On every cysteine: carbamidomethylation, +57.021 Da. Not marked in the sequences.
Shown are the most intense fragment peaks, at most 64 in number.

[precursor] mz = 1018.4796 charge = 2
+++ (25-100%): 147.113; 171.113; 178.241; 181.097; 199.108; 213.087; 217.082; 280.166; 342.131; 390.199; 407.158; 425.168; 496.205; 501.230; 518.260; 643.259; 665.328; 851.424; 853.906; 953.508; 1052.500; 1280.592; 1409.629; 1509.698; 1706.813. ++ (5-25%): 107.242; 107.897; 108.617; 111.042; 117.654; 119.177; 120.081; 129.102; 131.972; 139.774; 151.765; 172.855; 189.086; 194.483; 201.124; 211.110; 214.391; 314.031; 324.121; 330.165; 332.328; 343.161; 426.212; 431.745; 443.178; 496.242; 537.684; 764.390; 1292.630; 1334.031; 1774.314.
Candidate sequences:
- SELPTVENNSNSVFQNEK: 99%
PTMs: none; Chemical formula: C85H134N24O34; Calculated mass: 2034.9494 Da; Bond coverage: 11 of 17; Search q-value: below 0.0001; Species: Prevotella intermedia; Precursor neutral mass: 2034.945 Da; Residues whose order the peaks leave open: S1-E2, P4-V6, S10-N11, N16-E17
Ion assignments: 147.113 is y1, 390.199 is y3, 518.260 is y4, 665.328 is y5, 764.390 is y6, 851.424 is y7, 1052.500 is y9, 1280.592 is y11, 1409.629 is y12, 1706.813 is y15, 853.906 is y15^2, 217.082 is b2, 330.165 is b3, 129.102 is y1-H2O, 501.230 is y4-NH3, 189.086 is a2, 343.161 is internal VEN, 120.081 is imm. F

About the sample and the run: Biological source: Prevotella intermedia ATCC 25611 = DSM 20706. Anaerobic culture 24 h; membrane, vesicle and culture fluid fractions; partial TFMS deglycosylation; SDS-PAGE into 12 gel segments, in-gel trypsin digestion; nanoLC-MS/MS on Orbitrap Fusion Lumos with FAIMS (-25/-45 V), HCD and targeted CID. Conditions of this sample: strain: ATCC 25611; medium: brain-heart infusion and tryptic soy broth with hemin, vitamin K and cysteine; time: 24 h growth. Digest: trypsin. Analysis was carried out on Orbitrap Fusion Lumos.